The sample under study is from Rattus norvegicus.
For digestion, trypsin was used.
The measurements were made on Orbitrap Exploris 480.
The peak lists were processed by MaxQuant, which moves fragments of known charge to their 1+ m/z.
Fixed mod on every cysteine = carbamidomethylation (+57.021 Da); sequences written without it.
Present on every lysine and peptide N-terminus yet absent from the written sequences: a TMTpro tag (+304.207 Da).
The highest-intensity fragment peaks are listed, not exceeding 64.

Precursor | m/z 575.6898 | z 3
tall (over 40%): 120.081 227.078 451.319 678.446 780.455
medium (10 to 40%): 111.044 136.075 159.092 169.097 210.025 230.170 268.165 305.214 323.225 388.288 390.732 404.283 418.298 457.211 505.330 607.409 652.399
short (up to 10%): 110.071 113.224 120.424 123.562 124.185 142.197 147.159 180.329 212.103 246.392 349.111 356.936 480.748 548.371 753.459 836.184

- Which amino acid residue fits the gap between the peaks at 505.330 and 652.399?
  A gap of 147.069 fits phenylalanine (F), residue mass 147.068.

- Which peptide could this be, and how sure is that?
  ISFQPAVAGVK
P(correct): 99%
Runners-up: none

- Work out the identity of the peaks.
  y1 (451.32); y3 (607.41); y4 (678.45); b1 (418.30); b2 (505.33); b3 (652.40); b4 (780.46); int. PA (169.10); int. PAV (268.17); Imm-F (120.08); whole tag (305.21)

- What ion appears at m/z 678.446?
  Ion: y4. m/z: 678.446. Corresponds to the last 4 residues (AGVK), charge 1+.

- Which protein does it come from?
  Integral membrane protein 2C (Itm2c, Q5PQL7), residues 4 to 14.